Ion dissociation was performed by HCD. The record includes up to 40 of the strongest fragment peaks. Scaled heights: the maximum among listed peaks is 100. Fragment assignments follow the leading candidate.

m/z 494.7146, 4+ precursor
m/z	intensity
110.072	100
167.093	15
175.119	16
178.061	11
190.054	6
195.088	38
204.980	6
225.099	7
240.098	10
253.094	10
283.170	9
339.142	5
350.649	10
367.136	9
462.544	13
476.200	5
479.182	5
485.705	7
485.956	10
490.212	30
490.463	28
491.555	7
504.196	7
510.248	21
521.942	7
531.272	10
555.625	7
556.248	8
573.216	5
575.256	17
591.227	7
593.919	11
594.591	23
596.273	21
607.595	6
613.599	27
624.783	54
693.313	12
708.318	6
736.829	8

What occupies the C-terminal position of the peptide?
R, arginine.

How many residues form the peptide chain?
Number of residues: 18.

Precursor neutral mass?
1974.829 Da, which is the difference m/z − 1.00728 multiplied by 4.

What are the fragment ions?
y1 +R = 175.12, y4 +PVC[+57.0215] = 531.27, y8^2+ = 510.25, y10^2+ +GD = 596.27, y11^2+ +G = 624.78, y12^2+ +H = 693.31, y12^3+ = 462.54, y13^2+ +S = 736.83, y13^3+ = 491.56, y15^3+ +GH = 556.25, y16^3+ +G = 575.26, y17^3+ +D = 613.60, b2 +HD = 253.09, b4 +GG = 367.14, b5 +H = 504.20, b6 +S = 591.23, b10^2+ = 479.18, b6-H2O = 573.22, a2 = 225.10, a4 = 339.14, a5 = 476.20, p-H2O^4+ = 490.21, p-NH3^4+ = 490.46, internal-GH-CO = 167.09, internal-GH = 195.09, Imm-H = 110.07

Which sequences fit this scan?
  HDGGHSHGGDMSNRPVC[+57.0215]R 99%

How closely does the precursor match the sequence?
Theoretical m/z = 494.7144, thus error = +0.4 ppm.

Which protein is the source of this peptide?
Serine/threonine-protein phosphatase 1 regulatory subunit 10 (PPP1R10, Q96QC0), residues 896 to 913.

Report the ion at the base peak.
The signal at m/z 110.072 corresponds to Imm-H, namely the immonium ion of histidine.

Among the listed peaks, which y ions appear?
y1, y4, y8, y10, y11, y12, y13, y15, y16 and y17.